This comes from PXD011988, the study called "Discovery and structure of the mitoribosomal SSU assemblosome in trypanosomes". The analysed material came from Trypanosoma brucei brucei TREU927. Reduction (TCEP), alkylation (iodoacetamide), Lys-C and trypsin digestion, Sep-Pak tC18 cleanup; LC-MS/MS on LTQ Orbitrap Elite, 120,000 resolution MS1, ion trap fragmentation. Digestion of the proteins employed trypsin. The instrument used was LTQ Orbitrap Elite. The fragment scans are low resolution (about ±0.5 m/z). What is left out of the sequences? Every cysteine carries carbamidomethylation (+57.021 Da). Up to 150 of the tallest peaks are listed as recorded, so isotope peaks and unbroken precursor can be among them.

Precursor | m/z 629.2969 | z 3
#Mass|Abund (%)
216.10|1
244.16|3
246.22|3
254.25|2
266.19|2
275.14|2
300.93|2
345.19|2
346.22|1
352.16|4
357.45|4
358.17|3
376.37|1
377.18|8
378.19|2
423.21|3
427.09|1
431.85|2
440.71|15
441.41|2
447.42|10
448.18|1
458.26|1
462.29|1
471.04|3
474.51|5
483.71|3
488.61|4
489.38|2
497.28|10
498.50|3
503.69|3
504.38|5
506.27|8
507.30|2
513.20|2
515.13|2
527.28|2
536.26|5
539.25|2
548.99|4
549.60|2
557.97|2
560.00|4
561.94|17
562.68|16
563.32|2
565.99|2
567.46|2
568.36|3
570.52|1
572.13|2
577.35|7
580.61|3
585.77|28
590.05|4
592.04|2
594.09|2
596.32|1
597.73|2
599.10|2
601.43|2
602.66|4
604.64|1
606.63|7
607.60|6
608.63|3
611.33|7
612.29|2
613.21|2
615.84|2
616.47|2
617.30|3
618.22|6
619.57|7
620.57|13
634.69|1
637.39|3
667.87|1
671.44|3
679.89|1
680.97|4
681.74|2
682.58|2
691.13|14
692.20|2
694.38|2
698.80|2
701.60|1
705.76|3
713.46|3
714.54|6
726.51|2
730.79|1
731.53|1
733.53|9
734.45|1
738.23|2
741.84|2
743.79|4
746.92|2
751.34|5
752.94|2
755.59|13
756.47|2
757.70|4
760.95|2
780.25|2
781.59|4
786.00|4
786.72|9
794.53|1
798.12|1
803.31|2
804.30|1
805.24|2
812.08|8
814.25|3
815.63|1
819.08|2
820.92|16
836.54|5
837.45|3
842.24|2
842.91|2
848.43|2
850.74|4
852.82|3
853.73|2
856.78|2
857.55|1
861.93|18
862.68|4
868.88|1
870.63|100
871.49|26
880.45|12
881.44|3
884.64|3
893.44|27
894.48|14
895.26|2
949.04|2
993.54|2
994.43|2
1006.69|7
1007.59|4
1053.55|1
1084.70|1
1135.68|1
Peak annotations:
246.22 → y2 +VK
377.18 → y3 +M
506.27 → y4 +E
733.53 → y6 +NI
893.44 → y7 +C
447.42 → y7++
1006.69 → y8 +I
352.16 → b3 +HVD
536.26 → b5 +PS
637.39 → b6 +T
751.34 → b7 +N
880.45 → b8 +E
440.71 → b8++
497.28 → b9++ +I
691.13 → b12++ +CNI
755.59 → b13++ +E
820.92 → b14++ +M
870.63 → b15++ +V
378.19 → y3 iso1
507.30 → y4 iso1
734.45 → y6 iso1
881.44 → b8 iso1
894.48 → y7 iso1
1007.59 → y8 iso1
Hits: {"HVDPSTNEICNIEMVK": "99%"}
Modifications: only the fixed ones
Explained intensity: 40%
Bonds covered: 11 of 15
Protein match: KOW domain-containing protein (Tb03.30P12.320, Q57ZE0)
Species: Trypanosoma brucei
Stretches of unproven order: H1-D3, P4-S5, N11-I12